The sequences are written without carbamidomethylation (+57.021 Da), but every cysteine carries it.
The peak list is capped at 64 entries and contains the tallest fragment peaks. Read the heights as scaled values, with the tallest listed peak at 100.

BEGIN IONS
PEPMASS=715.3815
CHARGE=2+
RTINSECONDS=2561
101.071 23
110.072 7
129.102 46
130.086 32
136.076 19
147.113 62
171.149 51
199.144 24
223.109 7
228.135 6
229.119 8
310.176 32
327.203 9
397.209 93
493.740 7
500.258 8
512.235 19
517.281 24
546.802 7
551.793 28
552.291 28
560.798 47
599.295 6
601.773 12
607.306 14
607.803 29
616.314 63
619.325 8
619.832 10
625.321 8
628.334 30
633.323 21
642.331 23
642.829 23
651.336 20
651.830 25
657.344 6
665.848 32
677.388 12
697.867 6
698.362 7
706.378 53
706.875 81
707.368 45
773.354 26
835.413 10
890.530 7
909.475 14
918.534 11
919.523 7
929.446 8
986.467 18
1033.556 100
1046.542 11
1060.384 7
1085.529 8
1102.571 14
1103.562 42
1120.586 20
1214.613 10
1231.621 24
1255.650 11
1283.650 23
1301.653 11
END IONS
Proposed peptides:
  VVQGHRQLDSYK [0.99]
PTMs: none | Elemental formula: C62H100N20O19 | Error: +0.8 ppm | Share of listed intensity explained: 79% | Taxon: Homo sapiens | Order not shown by the fragments: none
Fragment ions: 101.071 (imm. Q) | 110.072 (imm. H) | 129.102 (y1-H2O) | 130.086 (y1-NH3) | 136.076 (imm. Y) | 147.113 (y1) | 171.149 (a2) | 199.144 (b2) | 228.135 (internal VQ) | 229.119 (internal LD) | 310.176 (y2) | 327.203 (b3) | 397.209 (y3) | 512.235 (y4) | 517.281 (b9++) | 551.793 (b10-H2O++) | 552.291 (b10-H2O++ 13C) | 560.798 (b10++) | 607.306 (y5-H2O) | 607.803 (y10-NH3++) | 616.314 (y10++) | 625.321 (y5) | 633.323 (b11-H2O++) | 642.331 (b11++) | 642.829 (b11++ 13C) | 665.848 (y11++) | 677.388 (b6) | 706.378 (precursor-H2O++) | 706.875 (precursor-NH3++) | 890.530 (a8) | 909.475 (y7) | 918.534 (b8) | 1033.556 (b9) | 1046.542 (y8) | 1102.571 (b10-H2O) | 1103.562 (y9) | 1120.586 (b10) | 1231.621 (y10) | 1255.650 (a11) | 1283.650 (b11)

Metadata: The sample material stems from Homo sapiens. Sample details: method: Q Exactive, LC-MS/MS. Digestion was done with trypsin. Method used for fragmentation: HCD.